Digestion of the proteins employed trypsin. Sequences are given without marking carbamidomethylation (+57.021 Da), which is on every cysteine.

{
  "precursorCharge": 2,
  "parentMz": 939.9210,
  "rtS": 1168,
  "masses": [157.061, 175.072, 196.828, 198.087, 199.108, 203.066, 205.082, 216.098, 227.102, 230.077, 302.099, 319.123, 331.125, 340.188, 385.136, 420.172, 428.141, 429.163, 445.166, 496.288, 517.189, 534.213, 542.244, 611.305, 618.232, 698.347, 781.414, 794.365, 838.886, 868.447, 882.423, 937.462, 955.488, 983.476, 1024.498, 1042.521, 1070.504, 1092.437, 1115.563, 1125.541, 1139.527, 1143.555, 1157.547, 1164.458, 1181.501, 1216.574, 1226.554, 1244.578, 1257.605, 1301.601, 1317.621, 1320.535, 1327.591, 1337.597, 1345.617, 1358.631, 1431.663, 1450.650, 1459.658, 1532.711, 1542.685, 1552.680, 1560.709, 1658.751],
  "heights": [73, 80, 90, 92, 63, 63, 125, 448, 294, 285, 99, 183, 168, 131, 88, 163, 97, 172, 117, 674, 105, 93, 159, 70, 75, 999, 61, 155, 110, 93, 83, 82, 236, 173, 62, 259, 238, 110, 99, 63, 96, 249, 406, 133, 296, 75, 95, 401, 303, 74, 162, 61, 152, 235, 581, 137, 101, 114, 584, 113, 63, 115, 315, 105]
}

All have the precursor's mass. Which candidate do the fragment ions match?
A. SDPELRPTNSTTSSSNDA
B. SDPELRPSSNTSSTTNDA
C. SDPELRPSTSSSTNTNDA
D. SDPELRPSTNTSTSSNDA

It is C, SDPELRPSTSSSTNTNDA. b and y ions matched to peaks: 11 for A, 15 for B, 20 for C and 13 for D.

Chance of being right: 99%
Assigned peaks: 175.072 a2 | 198.087 internal-TN-H2O | 199.108 internal-PE-CO | 203.066 b2 | 205.082 y2 | 216.098 internal-TN | 227.102 internal-PE | 230.077 internal-ND | 302.099 y3-NH3 | 319.123 y3 | 331.125 internal-TND | 340.188 internal-PEL | 420.172 y4 | 429.163 b4 | 445.166 internal-NTND | 496.288 internal-PELR | 517.189 y5-NH3 | 534.213 y5 | 542.244 b5 | 618.232 y6-NH3 | 698.347 b6 | 838.886 y16 2+ | 882.423 b8 | 955.488 a9 | 983.476 b9 | 1042.521 a10 | 1070.504 b10 | 1139.527 b11-H2O | 1157.547 b11 | 1164.458 y12-NH3 | 1181.501 y12 | 1216.574 a12 | 1226.554 b12-H2O | 1244.578 b12 | 1317.621 a13 | 1327.591 b13-H2O | 1337.597 y13 | 1345.617 b13 | 1431.663 a14 | 1450.650 y14 | 1459.658 b14 | 1532.711 a15 | 1542.685 b15-H2O | 1560.709 b15 | 1658.751 y16-H2O